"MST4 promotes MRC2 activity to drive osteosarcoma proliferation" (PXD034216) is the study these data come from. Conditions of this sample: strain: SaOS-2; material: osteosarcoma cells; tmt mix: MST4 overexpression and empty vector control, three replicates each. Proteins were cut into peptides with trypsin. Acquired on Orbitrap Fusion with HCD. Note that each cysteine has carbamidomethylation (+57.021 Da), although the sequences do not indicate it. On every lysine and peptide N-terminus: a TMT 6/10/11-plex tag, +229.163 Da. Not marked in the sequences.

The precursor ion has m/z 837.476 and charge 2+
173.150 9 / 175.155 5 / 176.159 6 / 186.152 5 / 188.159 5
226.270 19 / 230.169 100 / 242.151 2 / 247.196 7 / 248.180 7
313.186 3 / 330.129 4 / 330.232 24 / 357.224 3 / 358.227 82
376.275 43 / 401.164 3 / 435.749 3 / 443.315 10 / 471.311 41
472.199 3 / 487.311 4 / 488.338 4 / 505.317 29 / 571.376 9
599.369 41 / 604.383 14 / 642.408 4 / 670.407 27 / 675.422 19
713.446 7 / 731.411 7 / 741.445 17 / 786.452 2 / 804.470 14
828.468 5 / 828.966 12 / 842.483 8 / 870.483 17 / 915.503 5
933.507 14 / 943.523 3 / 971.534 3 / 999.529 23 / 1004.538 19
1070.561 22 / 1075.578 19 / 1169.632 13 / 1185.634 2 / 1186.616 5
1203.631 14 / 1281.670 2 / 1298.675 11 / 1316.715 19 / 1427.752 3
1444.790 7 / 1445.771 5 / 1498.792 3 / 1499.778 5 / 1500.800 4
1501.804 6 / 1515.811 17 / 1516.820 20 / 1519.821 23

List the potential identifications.
QLQAAEEAVEK - very strong

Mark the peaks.
intact tag 230.169; b1 358.227; y1 376.275; b3 599.369; b2 471.311; y2 505.317; b4 670.407; a1 330.232; b7 999.529; b8 1070.561; y10 1316.715; y4 675.422; y8 1075.578; y7 1004.538; b6 870.483; b5 741.445; y3 604.383; y9 1203.631; y5 804.470; y6 933.507; b9 1169.632; prec-NH3++ 828.966; b10 1298.675; a2 443.315; a3 571.376; a5 713.446; prec-H2O++ 828.468; y9-NH3 1186.616; y6-H2O 915.503; int AEE 330.129; a4 642.408; y2-H2O 487.311; int AAEE 401.164; a7 971.534; int LQA 313.186; y9-H2O 1185.634; int LQ 242.151; y5-H2O 786.452

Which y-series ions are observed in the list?
y1, y2, y3, y4, y5, y6, y7, y8, y9 and y10.

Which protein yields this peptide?
FYVE and coiled-coil domain-containing protein 1 (FYCO1, Q9BQS8), residues 1038 to 1048.

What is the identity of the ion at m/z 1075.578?
The ion at m/z 1075.578 is y8, corresponding to the last 8 residues (AAEEAVEK), charge 1+.

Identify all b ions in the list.
b1, b2, b3, b4, b5, b6, b7, b8, b9 and b10.